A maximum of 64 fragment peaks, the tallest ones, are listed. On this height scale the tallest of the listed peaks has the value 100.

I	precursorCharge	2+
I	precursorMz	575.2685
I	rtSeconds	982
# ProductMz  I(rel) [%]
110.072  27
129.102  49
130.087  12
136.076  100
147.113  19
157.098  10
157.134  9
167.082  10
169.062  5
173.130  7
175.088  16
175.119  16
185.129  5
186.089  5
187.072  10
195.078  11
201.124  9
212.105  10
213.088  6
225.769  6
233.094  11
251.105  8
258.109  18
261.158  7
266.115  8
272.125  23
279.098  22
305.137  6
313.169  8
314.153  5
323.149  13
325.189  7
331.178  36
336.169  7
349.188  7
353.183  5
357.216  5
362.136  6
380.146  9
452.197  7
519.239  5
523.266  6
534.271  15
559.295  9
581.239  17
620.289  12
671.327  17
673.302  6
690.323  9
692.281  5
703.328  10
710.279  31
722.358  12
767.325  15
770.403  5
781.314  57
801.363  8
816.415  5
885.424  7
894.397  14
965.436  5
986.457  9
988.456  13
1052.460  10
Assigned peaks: 110.072 [immonium H], 129.102 [y_1-H2O], 130.087 [y_1-NH3], 136.076 [immonium Y], 147.113 [y_1], 251.105 [a_2], 279.098 [b_2], 323.149 [internal HGQ], 331.178 [y_2-H2O], 336.169 [y_5++], 349.188 [y_2], 362.136 [b_3-H2O], 380.146 [b_3], 534.271 [y_4], 671.327 [y_5], 673.302 [b_6], 770.403 [y_6], 801.363 [b_7], 986.457 [y_8]
Top candidate: YDTVHGQW(+15.99)K, probability 0.90
Monoisotopic mass: 1148.5251 Da
Error: -2.3 ppm
Share of listed intensity explained: 44%
Cleavages seen: 8 of 8
Measured neutral mass: 1148.522 Da
Order not shown by the fragments: none

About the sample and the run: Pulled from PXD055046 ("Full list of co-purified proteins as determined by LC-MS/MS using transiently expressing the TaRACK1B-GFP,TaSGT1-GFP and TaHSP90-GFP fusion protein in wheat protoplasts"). Source species: Triticum aestivum. Sample details: material: protoplasts; genotype: transient expression of TaSGT1-GFP; treatment: bait TaSGT1-GFP; time: 16 h after transfection; extract: immunoprecipitation eluate. Digested with trypsin. The peptide ions were fragmented by HCD.